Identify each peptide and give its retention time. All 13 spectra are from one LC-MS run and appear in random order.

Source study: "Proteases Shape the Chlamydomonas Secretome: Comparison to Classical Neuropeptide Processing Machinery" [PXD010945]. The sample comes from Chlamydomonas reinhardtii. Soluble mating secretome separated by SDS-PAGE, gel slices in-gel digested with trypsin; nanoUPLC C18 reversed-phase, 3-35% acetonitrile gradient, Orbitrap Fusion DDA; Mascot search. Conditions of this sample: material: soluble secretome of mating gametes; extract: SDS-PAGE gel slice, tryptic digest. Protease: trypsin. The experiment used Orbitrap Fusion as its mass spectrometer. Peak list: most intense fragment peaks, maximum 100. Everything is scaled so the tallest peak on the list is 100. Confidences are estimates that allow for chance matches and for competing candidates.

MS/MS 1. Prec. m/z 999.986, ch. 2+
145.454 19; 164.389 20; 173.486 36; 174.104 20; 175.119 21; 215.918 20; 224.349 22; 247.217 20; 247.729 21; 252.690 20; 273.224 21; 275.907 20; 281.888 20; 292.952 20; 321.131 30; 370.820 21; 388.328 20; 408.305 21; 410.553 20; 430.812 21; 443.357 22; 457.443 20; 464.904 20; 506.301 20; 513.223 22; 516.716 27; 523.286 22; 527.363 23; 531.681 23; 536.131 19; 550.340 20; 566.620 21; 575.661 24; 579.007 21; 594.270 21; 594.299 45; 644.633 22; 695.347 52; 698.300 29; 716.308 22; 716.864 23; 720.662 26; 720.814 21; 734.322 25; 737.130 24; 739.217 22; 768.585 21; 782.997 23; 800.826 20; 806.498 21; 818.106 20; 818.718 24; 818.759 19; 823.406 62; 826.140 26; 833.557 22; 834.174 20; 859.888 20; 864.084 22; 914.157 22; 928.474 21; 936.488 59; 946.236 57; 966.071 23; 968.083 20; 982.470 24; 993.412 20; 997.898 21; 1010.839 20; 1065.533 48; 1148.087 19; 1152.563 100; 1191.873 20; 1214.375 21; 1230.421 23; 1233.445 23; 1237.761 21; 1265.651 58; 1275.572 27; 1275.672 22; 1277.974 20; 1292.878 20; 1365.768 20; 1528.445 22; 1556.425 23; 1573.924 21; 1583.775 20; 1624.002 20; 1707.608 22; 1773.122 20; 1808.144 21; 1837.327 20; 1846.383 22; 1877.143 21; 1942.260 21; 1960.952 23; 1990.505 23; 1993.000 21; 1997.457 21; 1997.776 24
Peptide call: LSTTDSELSELQTQYQR
Conf.: 99%
Marked peaks: y1 = 175.119, y4 = 594.299, y5 = 695.347, y6 = 823.406, y7 = 936.488, y8 = 1065.533, y9 = 1152.563, y10 = 1265.651, b7 = 734.322, b7-H2O = 716.308
Recorded at 76.8 min

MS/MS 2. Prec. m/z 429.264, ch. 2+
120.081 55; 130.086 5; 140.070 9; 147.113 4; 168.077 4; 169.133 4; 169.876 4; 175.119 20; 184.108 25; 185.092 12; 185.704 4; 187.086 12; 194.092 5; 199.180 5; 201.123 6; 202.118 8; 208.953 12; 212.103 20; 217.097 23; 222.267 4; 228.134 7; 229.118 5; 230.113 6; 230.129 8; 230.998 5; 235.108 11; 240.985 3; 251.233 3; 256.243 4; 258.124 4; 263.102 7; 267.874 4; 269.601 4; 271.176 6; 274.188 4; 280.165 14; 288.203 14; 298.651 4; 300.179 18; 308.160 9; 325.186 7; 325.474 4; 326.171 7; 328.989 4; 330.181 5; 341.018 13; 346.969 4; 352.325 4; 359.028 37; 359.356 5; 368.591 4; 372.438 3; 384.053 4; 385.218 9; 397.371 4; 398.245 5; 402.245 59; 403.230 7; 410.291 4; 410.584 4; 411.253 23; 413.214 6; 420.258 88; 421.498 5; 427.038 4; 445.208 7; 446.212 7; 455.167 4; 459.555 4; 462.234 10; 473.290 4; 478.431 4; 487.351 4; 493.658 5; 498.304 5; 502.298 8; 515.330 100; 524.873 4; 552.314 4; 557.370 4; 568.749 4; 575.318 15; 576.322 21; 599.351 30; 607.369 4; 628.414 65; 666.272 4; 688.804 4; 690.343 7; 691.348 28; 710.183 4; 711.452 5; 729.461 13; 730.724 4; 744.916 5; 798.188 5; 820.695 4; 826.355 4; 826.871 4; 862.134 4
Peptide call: QTILNLR
Conf.: 99%
Marked peaks: y1 = 175.119, y2 = 288.203, y3 = 402.245, y4 = 515.330, y5 = 628.414, y6 = 729.461, b2 = 230.113, y2-NH3 = 271.176, y3-NH3 = 385.218, y4-NH3 = 498.304, y6-H2O = 711.452, b2-H2O = 212.103, b3-H2O = 325.186, b3-NH3 = 326.171, b5-H2O = 552.314, a2 = 202.118, prec-H2O^2 = 420.258
Recorded at 65.7 min

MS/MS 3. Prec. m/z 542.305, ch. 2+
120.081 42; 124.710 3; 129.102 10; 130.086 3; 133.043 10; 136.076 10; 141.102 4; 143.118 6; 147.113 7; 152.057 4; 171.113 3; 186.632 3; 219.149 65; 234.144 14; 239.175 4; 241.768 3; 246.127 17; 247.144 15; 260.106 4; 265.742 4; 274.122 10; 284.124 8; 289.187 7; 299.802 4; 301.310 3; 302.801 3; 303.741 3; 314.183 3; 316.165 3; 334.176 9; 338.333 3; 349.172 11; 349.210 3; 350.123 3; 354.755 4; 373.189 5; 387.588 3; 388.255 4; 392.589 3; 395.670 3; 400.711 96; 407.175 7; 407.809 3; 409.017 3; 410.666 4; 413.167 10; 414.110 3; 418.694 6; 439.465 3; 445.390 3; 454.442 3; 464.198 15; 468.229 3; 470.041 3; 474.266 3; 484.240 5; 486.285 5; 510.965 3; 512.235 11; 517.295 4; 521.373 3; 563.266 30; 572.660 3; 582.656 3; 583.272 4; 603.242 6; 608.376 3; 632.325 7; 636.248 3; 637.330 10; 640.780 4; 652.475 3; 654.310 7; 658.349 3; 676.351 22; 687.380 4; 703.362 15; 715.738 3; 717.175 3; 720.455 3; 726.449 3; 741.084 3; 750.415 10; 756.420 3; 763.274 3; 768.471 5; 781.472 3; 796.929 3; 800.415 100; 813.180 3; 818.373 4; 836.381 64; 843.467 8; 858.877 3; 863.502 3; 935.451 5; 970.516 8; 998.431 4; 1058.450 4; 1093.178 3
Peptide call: LGIPADEVAAK
Conf.: 99%
Marked peaks: y1 = 147.113, y3 = 289.187, y4 = 388.255, y5 = 517.295, y6 = 632.325, y7 = 703.362, y8 = 800.415, y8^2 = 400.711, y10 = 970.516, b2 = 171.113, y1-H2O = 129.102, y1-NH3 = 130.086, a2 = 143.118, internal PAD = 284.124, internal PADE = 413.167, internal PADEV = 512.235, internal PADEVA = 583.272
Recorded at 58.7 min

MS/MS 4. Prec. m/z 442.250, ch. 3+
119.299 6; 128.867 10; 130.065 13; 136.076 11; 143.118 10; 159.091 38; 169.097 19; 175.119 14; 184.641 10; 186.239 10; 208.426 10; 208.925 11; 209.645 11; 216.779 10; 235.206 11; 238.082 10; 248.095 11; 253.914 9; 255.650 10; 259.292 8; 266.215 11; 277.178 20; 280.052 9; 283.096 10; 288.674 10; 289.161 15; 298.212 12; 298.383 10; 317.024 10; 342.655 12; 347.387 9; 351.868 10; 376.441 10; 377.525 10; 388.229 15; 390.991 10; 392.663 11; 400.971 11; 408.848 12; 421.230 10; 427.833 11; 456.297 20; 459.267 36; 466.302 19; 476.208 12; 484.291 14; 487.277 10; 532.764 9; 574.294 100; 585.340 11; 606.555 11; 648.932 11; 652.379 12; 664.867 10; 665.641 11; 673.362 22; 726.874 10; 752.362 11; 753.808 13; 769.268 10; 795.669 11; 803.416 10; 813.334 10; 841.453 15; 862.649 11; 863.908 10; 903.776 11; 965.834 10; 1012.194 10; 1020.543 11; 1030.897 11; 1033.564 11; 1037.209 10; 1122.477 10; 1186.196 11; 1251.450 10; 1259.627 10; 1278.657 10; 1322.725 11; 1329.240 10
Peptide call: LLAWPAVDAVNR
Conf.: 99%
Marked peaks: y1 = 175.119, y2 = 289.161, y3 = 388.229, y4 = 459.267, y5 = 574.294, y6 = 673.362, y8 = 841.453, y8^2 = 421.230, b3 = 298.212, b4 = 484.291, b6 = 652.379, a4 = 456.297, immonium W = 159.091
Recorded at 97.0 min

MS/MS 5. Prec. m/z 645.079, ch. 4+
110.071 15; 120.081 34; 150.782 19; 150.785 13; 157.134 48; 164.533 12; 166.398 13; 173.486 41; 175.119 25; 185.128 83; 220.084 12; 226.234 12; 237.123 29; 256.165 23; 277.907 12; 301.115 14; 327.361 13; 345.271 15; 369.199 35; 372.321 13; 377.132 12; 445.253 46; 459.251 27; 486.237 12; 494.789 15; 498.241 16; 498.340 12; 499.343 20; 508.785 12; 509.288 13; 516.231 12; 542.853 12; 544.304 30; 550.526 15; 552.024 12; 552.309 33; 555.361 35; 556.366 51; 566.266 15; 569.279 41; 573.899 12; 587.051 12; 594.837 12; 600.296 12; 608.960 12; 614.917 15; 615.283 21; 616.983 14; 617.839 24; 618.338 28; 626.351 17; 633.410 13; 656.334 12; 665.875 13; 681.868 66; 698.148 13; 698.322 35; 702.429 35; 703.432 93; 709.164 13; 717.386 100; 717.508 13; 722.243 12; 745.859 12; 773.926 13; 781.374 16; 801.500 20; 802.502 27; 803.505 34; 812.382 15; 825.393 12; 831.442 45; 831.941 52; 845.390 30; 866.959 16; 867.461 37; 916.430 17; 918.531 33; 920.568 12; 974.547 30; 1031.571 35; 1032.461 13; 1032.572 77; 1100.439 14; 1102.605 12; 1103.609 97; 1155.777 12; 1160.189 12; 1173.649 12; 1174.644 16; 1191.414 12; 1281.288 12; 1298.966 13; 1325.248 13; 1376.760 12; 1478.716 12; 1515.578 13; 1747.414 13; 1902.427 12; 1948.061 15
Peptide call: LDRPGQLHVAFQALDAFEAEHGR
Conf.: 99%
Marked peaks: y1 = 175.119, y3 = 369.199, y4 = 498.241, y5 = 569.279, y6 = 698.322, y7 = 845.390, y8 = 916.430, y9^2 = 516.231, y13^2 = 745.859, y14^2 = 781.374, b8^2 = 459.251, b9^2 = 508.785, b10^2 = 544.304, b11^2 = 617.839, b12^2 = 681.868, b13^2 = 717.386, b14^2 = 773.926, b15^2 = 831.442, b16^2 = 866.959, immonium H = 110.071, immonium F = 120.081, b9^2+i = 509.288, b11^2+i = 618.338, b15^2+i = 831.941
Recorded at 101.1 min

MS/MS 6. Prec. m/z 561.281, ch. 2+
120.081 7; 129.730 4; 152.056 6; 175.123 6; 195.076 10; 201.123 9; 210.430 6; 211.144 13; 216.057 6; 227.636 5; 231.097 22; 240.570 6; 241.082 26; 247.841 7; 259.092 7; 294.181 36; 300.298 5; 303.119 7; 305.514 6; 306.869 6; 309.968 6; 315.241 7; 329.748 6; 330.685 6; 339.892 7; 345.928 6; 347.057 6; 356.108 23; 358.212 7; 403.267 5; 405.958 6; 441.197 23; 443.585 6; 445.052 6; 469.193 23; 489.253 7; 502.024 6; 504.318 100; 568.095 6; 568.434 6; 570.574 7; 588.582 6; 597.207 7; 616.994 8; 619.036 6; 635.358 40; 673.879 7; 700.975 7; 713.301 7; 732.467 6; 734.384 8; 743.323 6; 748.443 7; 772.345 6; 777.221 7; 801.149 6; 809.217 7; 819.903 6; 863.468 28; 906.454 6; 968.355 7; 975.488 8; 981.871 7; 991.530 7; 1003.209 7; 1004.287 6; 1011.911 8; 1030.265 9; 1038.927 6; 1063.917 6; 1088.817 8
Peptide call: EEDLMPLFK
Conf.: 99%
Marked peaks: y2 = 294.181, y4 = 504.318, y5 = 635.358, y6 = 748.443, y7 = 863.468, b2 = 259.092, y8-NH3 = 975.488, b2-H2O = 241.082, b3-H2O = 356.108, b4-H2O = 469.193, a2 = 231.097, internal PL = 211.144, internal PLF = 358.212, internal MPLF = 489.253, immonium F = 120.081
Recorded at 100.0 min

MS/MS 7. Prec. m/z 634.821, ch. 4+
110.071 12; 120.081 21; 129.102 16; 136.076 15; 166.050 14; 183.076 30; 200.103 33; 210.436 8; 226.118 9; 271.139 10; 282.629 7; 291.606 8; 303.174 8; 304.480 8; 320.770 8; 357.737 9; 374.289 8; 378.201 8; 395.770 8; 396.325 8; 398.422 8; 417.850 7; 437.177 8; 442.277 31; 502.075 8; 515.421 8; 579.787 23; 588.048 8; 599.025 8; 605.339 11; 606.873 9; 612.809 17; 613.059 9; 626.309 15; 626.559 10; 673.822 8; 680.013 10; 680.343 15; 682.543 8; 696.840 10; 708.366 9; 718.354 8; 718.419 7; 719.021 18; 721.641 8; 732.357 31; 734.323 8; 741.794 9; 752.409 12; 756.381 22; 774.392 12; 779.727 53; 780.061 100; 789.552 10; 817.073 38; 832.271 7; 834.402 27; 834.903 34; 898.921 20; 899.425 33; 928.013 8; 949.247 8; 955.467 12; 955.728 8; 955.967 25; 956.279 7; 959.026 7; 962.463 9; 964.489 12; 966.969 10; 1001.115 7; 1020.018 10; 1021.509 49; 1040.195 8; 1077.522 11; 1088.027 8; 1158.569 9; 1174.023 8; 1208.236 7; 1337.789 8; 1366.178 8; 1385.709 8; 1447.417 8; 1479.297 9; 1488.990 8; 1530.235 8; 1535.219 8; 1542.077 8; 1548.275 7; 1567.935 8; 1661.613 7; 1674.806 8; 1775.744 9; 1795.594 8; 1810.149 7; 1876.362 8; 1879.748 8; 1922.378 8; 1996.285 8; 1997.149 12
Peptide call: AQALDKLEGFASFHGPDFYGLPR
Conf.: 99%
Marked peaks: y4 = 442.277, y5 = 605.339, y5^2 = 303.174, y6 = 752.409, y8 = 964.489, y9 = 1021.509, y10 = 1158.569, y10^2 = 579.787, y12^2 = 696.840, y13^2 = 732.357, y15^2 = 834.402, y16^2 = 898.921, y17^2 = 955.467, y18^3 = 680.013, y19^3 = 718.354, y21^3 = 779.727, b2 = 200.103, b3 = 271.139, b2-NH3 = 183.076, immonium H = 110.071, immonium F = 120.081, immonium Y = 136.076, y18^3+i = 680.343, y21^3+i = 780.061, y15^2+i = 834.903, y16^2+i = 899.425, y17^2+i = 955.967
Recorded at 107.9 min

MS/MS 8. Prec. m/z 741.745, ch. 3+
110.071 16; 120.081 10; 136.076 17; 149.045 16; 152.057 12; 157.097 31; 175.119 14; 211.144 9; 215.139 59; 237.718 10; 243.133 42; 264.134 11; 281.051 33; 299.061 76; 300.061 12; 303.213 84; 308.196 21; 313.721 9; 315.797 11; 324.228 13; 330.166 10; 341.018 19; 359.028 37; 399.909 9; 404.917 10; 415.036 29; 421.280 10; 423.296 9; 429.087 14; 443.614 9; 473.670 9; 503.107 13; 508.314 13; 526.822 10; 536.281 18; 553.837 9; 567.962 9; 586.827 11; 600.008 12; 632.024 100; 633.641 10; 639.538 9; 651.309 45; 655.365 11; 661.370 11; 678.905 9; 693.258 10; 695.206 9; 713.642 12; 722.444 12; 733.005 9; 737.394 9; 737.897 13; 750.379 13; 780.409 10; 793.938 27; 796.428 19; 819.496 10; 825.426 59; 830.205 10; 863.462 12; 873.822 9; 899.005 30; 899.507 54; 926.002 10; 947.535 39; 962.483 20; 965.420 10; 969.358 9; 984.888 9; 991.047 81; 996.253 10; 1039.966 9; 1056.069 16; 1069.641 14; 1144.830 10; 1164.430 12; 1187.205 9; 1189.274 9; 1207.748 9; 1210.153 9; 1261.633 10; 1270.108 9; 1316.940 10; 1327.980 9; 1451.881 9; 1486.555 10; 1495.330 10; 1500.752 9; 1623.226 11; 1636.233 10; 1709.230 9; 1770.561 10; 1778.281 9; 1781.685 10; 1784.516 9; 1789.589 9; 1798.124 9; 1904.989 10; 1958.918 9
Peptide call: IESPPILVIEGLHPFYDKR
Conf.: 99%
Marked peaks: y1 = 175.119, y2 = 303.213, y6 = 825.426, y7 = 962.483, y10 = 1261.633, y12^2 = 737.394, y13^2 = 793.938, y15^2 = 899.005, y16^2 = 947.535, y16^3 = 632.024, y17^2 = 991.047, b2 = 243.133, b3 = 330.166, a2 = 215.139, internal PPI = 308.196, internal PIL = 324.228, internal PPIL = 421.280, internal PILV = 423.296, internal PFYDK = 651.309, immonium H = 110.071, immonium F = 120.081, immonium Y = 136.076, y12^2+i = 737.897, y15^2+i = 899.507
Recorded at 111.7 min

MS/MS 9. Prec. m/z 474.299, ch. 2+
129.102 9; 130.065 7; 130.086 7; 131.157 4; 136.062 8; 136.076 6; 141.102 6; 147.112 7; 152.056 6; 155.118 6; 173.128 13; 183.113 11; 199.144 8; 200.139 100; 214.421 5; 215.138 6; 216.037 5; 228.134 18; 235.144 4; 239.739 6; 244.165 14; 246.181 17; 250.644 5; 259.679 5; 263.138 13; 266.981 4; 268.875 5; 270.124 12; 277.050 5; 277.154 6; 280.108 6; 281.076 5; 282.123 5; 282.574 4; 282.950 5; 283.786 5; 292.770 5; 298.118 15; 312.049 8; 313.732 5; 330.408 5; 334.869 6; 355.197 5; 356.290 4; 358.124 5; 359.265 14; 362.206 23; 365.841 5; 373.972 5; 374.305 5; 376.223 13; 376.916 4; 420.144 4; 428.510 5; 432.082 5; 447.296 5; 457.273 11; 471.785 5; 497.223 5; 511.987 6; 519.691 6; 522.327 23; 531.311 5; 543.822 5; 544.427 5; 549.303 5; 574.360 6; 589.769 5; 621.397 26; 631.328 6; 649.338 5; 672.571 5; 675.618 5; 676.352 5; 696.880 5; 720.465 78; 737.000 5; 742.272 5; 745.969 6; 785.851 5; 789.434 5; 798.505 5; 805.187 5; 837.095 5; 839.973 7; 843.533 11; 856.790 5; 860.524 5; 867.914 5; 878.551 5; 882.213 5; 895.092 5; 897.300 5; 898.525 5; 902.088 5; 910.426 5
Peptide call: NIVVYLVK
Conf.: 99%
Marked peaks: y1 = 147.112, y2 = 246.181, y3 = 359.265, y4 = 522.327, y5 = 621.397, y6 = 720.465, b2 = 228.134, y1-H2O = 129.102, y1-NH3 = 130.086, a2 = 200.139, internal VVY = 362.206, internal VYL = 376.223, immonium Y = 136.076
Recorded at 83.9 min

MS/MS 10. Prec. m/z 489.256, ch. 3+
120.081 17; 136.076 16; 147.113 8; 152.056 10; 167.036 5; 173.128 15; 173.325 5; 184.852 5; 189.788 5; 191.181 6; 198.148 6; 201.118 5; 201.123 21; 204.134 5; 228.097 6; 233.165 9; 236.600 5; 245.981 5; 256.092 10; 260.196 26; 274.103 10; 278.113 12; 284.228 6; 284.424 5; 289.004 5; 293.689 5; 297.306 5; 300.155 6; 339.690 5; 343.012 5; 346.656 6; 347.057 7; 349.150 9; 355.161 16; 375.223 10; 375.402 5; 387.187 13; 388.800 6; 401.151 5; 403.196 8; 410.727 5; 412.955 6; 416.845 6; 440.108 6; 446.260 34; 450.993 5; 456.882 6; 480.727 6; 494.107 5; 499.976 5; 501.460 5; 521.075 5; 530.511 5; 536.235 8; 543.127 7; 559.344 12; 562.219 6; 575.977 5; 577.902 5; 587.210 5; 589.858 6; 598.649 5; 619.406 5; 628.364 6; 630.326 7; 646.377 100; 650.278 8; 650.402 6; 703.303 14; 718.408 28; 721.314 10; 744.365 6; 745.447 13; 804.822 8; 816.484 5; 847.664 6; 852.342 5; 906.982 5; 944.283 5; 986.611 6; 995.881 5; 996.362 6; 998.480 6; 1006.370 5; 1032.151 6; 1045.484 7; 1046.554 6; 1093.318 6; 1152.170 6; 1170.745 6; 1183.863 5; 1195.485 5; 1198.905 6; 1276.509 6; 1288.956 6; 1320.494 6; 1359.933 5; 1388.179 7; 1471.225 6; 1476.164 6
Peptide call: DGTVYNAVSLADLK
Conf.: 99%
Marked peaks: y1 = 147.113, y2 = 260.196, y3 = 375.223, y4 = 446.260, y5 = 559.344, y6 = 646.377, y7 = 745.447, y8 = 816.484, b3 = 274.103, b5 = 536.235, b6 = 650.278, b7 = 721.314, y6-H2O = 628.364, b3-H2O = 256.092, b4-H2O = 355.161, b7-H2O = 703.303, internal LAD = 300.155, internal YNA = 349.150, internal SLAD = 387.187, immonium Y = 136.076
Recorded at 92.3 min

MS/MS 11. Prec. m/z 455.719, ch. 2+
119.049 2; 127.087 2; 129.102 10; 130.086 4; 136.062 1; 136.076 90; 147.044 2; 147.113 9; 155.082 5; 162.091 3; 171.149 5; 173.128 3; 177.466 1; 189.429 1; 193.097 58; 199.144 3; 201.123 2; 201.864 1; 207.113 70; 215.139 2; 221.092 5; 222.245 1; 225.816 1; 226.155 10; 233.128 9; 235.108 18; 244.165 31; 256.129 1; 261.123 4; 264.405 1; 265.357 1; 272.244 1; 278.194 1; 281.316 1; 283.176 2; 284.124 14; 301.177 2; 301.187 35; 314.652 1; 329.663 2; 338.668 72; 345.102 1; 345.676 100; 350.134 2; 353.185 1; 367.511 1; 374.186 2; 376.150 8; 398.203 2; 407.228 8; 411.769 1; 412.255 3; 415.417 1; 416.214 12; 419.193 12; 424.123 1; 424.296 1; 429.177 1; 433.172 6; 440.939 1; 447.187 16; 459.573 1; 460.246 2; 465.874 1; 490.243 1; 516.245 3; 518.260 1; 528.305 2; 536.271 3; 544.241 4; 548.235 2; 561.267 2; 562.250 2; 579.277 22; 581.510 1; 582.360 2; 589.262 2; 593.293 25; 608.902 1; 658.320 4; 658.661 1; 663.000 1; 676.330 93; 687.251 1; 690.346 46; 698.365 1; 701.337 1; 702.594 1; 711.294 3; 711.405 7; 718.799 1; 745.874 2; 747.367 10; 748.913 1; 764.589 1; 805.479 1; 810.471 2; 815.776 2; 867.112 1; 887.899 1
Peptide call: GYPGEYPK
Conf.: 95%
Marked peaks: y1 = 147.113, y2 = 244.165, y3 = 407.228, y4 = 536.271, y5 = 593.293, y6 = 690.346, y6^2 = 345.676, b2 = 221.092, y1-H2O = 129.102, y1-NH3 = 130.086, y2-H2O = 226.155, y4-H2O = 518.260, a2 = 193.097, internal PG-CO = 127.087, internal PG = 155.082, internal YP-CO = 233.128, internal YP = 261.123, internal PGE = 284.124, internal GEY = 350.134, internal YPGE = 447.187, internal PGEYP = 544.241, immonium Y = 136.076
Recorded at 34.5 min

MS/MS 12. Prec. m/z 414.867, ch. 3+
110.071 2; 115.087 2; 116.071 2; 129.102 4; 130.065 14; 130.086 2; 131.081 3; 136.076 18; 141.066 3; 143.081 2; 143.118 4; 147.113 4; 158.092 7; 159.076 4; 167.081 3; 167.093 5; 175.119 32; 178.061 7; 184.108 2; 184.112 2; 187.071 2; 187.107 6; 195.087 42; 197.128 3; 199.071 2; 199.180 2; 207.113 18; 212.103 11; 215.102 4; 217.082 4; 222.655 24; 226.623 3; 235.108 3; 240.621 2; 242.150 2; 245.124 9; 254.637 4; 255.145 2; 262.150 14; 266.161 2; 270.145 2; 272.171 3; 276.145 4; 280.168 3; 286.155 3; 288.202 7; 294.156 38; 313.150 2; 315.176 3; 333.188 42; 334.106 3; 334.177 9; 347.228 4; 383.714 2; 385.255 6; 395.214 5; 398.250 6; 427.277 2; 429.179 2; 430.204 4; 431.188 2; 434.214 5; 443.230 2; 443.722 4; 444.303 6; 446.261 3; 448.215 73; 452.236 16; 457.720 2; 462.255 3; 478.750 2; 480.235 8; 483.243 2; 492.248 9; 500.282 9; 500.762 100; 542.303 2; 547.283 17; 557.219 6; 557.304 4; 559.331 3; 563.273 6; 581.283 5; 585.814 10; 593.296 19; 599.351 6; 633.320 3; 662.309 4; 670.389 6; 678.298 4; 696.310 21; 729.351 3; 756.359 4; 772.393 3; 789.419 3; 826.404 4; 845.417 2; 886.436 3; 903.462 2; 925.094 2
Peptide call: GHVWTDVDASR
Conf.: 99%
Marked peaks: y1 = 175.119, y2 = 262.150, y3 = 333.188, y4 = 448.215, y5 = 547.283, y6 = 662.309, b2 = 195.087, b3 = 294.156, b4 = 480.235, b4^2 = 240.621, b5 = 581.283, b6 = 696.310, y1-NH3 = 158.092, y2-NH3 = 245.124, y3-H2O = 315.176, y4-H2O = 430.204, y4-NH3 = 431.188, b3-H2O = 276.145, b5-H2O = 563.273, b6-H2O = 678.298, a2 = 167.093, a3 = 266.161, internal AS-CO = 131.081, internal AS-H2O = 141.066, internal AS = 159.076, internal DA = 187.071, internal DV-CO = 187.107, internal TD-H2O = 199.071, internal DV = 215.102, internal TD = 217.082, internal VW = 286.155, immonium H = 110.071
Recorded at 45.0 min

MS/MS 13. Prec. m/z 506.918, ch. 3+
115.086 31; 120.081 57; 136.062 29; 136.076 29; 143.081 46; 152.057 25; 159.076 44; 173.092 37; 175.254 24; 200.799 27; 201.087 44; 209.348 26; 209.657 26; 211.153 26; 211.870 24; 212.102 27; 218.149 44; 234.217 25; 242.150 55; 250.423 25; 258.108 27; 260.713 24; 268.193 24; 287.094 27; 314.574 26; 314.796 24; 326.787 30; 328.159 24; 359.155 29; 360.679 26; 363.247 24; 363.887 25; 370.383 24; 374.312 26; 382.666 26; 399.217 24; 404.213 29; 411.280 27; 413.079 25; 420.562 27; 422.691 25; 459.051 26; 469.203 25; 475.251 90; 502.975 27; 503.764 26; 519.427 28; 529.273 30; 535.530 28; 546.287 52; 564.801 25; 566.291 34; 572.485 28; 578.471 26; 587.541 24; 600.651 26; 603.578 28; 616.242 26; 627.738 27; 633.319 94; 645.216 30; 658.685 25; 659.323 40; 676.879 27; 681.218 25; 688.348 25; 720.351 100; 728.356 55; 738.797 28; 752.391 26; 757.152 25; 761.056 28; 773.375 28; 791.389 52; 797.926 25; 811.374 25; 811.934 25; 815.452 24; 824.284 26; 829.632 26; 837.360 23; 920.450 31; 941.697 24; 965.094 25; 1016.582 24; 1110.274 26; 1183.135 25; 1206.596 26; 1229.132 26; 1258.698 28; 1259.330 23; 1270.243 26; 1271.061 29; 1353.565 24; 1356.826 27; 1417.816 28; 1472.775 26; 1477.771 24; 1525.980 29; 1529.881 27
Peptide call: AAVADATGAASSAAADAK
Conf.: 99%
Marked peaks: y2 = 218.149, y4 = 404.213, y5 = 475.251, y6 = 546.287, y7 = 633.319, y8 = 720.351, y8^2 = 360.679, y9 = 791.389, b2 = 143.081, b3 = 242.150, b9 = 728.356, y9-H2O = 773.375, a2 = 115.086, internal ADA = 258.108, internal ADAT = 359.155
Recorded at 48.3 min